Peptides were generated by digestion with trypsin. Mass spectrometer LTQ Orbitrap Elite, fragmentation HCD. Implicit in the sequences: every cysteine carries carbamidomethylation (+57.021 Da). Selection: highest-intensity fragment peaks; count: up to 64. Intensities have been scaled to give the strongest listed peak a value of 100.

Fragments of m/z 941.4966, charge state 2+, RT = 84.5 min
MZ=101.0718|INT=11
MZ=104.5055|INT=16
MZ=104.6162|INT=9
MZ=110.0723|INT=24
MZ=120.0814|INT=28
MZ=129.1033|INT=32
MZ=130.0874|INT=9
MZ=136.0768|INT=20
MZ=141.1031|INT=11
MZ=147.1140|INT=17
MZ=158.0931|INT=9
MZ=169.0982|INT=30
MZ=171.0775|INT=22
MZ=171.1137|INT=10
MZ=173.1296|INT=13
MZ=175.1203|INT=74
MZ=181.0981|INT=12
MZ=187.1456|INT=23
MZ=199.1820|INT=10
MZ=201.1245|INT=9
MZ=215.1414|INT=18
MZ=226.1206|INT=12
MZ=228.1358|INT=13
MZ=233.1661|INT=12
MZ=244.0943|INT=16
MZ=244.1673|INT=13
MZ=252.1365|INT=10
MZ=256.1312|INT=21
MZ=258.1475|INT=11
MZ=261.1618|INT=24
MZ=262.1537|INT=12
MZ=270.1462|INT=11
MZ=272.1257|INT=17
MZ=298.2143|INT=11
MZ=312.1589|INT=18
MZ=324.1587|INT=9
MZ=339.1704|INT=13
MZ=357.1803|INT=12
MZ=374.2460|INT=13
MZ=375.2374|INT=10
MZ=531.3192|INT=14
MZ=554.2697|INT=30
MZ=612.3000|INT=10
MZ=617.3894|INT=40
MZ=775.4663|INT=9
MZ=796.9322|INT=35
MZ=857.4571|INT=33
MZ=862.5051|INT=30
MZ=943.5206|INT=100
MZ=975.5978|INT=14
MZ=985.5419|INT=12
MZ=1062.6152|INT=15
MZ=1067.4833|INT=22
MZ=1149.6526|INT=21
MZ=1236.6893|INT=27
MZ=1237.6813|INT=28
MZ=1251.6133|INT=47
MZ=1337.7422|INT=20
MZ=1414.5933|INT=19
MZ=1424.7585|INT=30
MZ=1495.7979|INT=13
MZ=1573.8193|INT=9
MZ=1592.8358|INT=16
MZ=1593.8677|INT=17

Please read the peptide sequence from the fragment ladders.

The uncharged mass of the precursor at m/z 941.4966 (2+) is 1880.979 Da.

y series, read from the C-terminus, beginning at water plus a proton (19.018):
y1 175.1203: +156.1025 = R
y2 262.1537: +87.0334 = S
y3 375.2374: +113.0837 = L/I
y? 775.4663: +400.2289 = a stretch that the mass alone does not identify
y? 862.5051: +87.0388 = S
y? 975.5978: +113.0927 = L/I
y? 1062.6152: +87.0174 = S
y? 1149.6526: +87.0374 = S
y? 1236.6893: +87.0367 = S
y? 1337.7422: +101.0529 = T
y? 1424.7585: +87.0163 = S
y? 1495.7979: +71.0394 = A
y? 1592.8358: +97.0379 = P
MH+ - last y ion: 289.15 = a stretch that the mass alone does not identify

Partial sequence: [gap 289.15]PASTSSSLS[gap 400.2289]LSR. I and L are not distinguished.

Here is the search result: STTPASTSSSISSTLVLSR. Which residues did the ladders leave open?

289.15: STT, 289.127 by calculation
400.2289: STLV, 400.232 by calculation
Total: 1880.969 Da calculated, 1880.979 Da from the precursor.

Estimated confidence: near certain
Annotation: {"y1": 175.12, "y2": 262.15, "y3": 375.24, "y7": 775.47, "y8": 862.51, "y9": 975.60, "y10": 1062.62, "y11": 1149.65, "y12": 1236.69, "y13": 1337.74, "y14": 1424.76, "y15": 1495.80, "y16": 1592.84, "y16++": 796.93, "y1-NH3": 158.09, "b2-H2O": 171.08, "b3-H2O": 272.13, "internal-TPA-H2O": 252.14, "internal-PAS": 256.13, "internal-TPA": 270.15, "internal-TPAS": 357.18}